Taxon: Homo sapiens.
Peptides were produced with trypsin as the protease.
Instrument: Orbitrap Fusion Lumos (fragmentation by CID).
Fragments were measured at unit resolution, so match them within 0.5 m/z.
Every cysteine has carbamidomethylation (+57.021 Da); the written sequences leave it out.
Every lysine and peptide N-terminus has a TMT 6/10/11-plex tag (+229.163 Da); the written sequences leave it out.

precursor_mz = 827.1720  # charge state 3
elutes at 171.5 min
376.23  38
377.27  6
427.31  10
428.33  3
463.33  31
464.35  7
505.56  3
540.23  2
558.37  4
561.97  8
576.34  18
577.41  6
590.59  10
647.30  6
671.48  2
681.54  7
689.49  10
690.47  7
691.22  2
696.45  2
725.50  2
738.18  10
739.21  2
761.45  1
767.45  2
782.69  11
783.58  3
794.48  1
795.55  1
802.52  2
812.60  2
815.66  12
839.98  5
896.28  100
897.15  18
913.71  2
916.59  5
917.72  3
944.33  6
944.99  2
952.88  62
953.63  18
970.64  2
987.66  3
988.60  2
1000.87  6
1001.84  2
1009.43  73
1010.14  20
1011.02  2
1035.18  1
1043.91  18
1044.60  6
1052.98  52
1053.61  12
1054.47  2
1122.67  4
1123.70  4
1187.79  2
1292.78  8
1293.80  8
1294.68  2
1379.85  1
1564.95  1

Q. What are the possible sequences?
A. {"GPQLAAQNLGISLANLLLSK": 0.99}

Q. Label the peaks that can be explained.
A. y1 = 376.23, y1 isotope = 377.27, y2 = 463.33, y2 isotope = 464.35, y3-H2O = 558.37, b9 2+ = 561.97, y3 = 576.34, y3 isotope = 577.41, b10 2+ = 590.59, y4-H2O = 671.48, b12-H2O 2+ = 681.54, y4 = 689.49, b5 = 696.45, b13-H2O 2+ = 738.18, b6 = 767.45, b14 2+ = 782.69, y5 = 802.52, b15 2+ = 839.98, b16 2+ = 896.28, y6 = 916.59, y6 isotope = 917.72, b17 2+ = 952.88, y7 = 987.66, y7 isotope = 988.60, b18 2+ or b8 = 1009.43, b19-H2O 2+ = 1043.91, b19 2+ = 1052.98, b9 = 1122.67, y9 = 1187.79, b11 = 1292.78, b11 isotope = 1293.80, b12 = 1379.85

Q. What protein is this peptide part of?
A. Porphobilinogen deaminase (HMBS, P08397), residues 326 to 345.

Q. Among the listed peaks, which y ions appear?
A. y1, y2, y3, y4, y5, y6, y7 and y9.

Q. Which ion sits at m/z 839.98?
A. The peak at m/z 839.98 comes from b15 2+, that is, the first 15 residues (GPQLAAQNLGISLAN), charge 2+.